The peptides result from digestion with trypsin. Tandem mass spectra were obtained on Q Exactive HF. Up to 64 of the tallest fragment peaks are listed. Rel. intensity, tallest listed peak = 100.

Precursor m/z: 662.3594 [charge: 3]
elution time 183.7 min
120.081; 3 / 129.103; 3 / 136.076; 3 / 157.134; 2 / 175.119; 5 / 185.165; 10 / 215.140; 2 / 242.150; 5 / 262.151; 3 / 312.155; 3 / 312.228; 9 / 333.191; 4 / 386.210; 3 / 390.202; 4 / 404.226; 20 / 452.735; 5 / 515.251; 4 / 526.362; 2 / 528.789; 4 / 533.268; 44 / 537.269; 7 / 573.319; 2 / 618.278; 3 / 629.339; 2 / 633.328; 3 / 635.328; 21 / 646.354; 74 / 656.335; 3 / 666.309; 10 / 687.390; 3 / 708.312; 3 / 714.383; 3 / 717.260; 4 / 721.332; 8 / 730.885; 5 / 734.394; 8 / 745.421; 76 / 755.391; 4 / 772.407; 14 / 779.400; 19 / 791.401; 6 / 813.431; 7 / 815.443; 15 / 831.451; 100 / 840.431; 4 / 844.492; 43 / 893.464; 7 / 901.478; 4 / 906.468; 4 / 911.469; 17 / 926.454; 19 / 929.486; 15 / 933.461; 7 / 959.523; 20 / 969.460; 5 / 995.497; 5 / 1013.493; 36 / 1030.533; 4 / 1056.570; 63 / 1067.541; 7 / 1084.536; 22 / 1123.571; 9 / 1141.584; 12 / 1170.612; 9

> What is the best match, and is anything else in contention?
VLVLTSSDNPDVVLEAASR (confidence 0.99)

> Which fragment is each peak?
- 175.12: y1
- 185.17: a2
- 215.14: int. LT
- 262.15: y2
- 312.16: int. PDV
- 312.23: b3
- 333.19: y3
- 386.21: y4-H2O
- 404.23: y4
- 515.25: y5-H2O
- 526.36: b5
- 528.79: y10++
- 533.27: y5
- 629.34: y18+++
- 646.35: y6
- 745.42: y7
- 815.44: b8
- 844.49: y8
- 929.49: b9
- 959.52: y9
- 1056.57: y10
- 1123.57: b11-H2O
- 1141.58: b11
- 1170.61: y11
Further peaks fit a co-eluting peptide: AGLASFIEFQDK/2 at m/z 663.34, with b3 242.15, y3 390.20, y4 537.27, y5 666.31, y6 779.40, y8 1013.49, y9 1084.54